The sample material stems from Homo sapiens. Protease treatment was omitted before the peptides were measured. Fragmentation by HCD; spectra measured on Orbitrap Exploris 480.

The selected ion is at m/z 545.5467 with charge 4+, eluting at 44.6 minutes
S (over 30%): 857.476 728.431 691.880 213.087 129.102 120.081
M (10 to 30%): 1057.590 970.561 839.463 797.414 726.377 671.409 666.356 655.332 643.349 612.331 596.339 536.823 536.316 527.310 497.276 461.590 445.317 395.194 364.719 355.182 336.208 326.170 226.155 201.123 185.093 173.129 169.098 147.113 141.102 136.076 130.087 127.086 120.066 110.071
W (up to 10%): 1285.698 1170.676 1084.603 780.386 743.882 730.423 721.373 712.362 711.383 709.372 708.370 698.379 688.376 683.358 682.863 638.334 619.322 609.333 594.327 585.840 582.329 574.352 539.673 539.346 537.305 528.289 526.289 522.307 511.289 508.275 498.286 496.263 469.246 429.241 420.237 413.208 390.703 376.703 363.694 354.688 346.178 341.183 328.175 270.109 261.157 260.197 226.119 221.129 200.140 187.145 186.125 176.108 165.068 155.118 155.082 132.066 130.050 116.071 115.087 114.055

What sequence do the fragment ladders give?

The neutral mass is 2178.158 Da for the 4+ precursor at m/z 545.5467.

y ions, from the C-terminus, starting at water plus a proton (19.018):
y1 147.113: +128.095 = K
y2 260.197: +113.084 = L/I
y4 445.317: +185.120 = a gap, perhaps G + K
y5 574.352: +129.035 = E
y6 671.409: +97.057 = P
y7 728.431: +57.022 = G
y8 857.476: +129.045 = E
y9 970.561: +113.085 = L/I
y10 1057.590: +87.029 = S
y11 1170.676: +113.086 = L/I
y12 1285.698: +115.022 = D
Last y ion to whole peptide (MH+): 893.47 = unidentified residues

In the b series, reading runs from the N-terminus and begins at a proton (1.007):
b2 169.098: +168.091 = a gap, perhaps A + P
b(n) 511.289: +342.191 = a gap, perhaps R + W
b(n) 612.331: +101.042 = T
b(n) 726.377: +114.046 = N
b(n) 797.414: +71.037 = A

b 797.414 plus y 1285.698 differs from the neutral mass plus two protons by 97.06 = P

What the steps support is [168.091 Da][342.191 Da]TNAPDLSLEGPE[185.120 Da]LK; they leave the rest open. Each L may be isoleucine.

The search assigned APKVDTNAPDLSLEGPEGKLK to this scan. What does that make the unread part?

The gap of 168.091 is AP, calculated 168.090.
The gap of 342.191 is KVD, calculated 342.190.
The gap of 185.120 is GK, calculated 185.116.
Calculated mass 2178.153 Da; observed 2178.158 Da.

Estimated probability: 99%
What each peak is:
127.086	int. GP-CO
129.102	y1-H2O
130.087	y1-NH3
141.102	a2
147.113	y1
155.082	int. GP
169.098	b2
173.129	int. LS-CO
185.093	int. PD-CO
186.125	int. GK
201.123	int. LS
213.087	int. PD
226.155	int. PK
260.197	y2
326.170	int. PDL
336.208	y6 2+
354.688	b7-H2O 2+
355.182	b7-NH3 2+
363.694	b7 2+
364.719	y7 2+
390.703	b8-NH3 2+
420.237	y8-H2O 2+
429.241	y8 2+
445.317	y4
461.590	y13 3+
511.289	b5
526.289	int. PDLSL
574.352	y5
585.840	y11 2+
594.327	b6-H2O
612.331	b6
643.349	y12 2+
655.332	int. PDLSLE
671.409	y6
683.358	y13-NH3 2+
691.880	y13 2+
708.370	b7-H2O
726.377	b7
728.431	y7
780.386	b8-NH3
797.414	b8
839.463	y8-H2O
857.476	y8
970.561	y9
1057.590	y10
1170.676	y11
1285.698	y12